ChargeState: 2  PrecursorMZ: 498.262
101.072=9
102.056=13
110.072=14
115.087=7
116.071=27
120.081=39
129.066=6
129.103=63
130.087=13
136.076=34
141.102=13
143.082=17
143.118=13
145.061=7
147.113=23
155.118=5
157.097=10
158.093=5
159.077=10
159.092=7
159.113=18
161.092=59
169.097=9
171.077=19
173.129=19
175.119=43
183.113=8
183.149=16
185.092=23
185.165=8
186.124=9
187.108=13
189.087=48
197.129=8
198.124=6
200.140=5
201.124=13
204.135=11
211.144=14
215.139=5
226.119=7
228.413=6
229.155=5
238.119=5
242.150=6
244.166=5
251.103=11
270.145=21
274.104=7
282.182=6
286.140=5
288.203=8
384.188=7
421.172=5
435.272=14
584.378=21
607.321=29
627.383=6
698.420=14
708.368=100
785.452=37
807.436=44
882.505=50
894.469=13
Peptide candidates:
1. TSVTD(+57.02)FLR [90%]
Mods: carbamidomethylation on D5
Elemental formula: C43H70N12O15
Theoretical neutral mass: 994.5084 Da
Bond coverage: 7 of 7
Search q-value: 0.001
Protein match: pre-rRNA 2'-O-ribose RNA methyltransferase FTSJ3 (Ftsj3, Q9DBE9)
Position in protein: 252-259
Ion assignments: 120.081 is imm F | 158.093 is y1-NH3+ | 161.092 is a2+ | 171.077 is b2-H2O+ | 175.119 is y1+ | 189.087 is b2+ | 270.145 is b3-H2O+ | 288.203 is y2+ | 421.172 is TD(+57.02)F internal | 435.272 is y3+ | 607.321 is y4+ | 708.368 is y5+ | 807.436 is y6+ | 894.469 is y7+

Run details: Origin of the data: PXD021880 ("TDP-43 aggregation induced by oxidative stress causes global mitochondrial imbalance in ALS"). This one is from Mus musculus. Protein digestion was performed with trypsin. MS/MS acquired on Q Exactive HF. Multiply charged fragments may be listed at their singly charged m/z, since the data were charge-deconvoluted.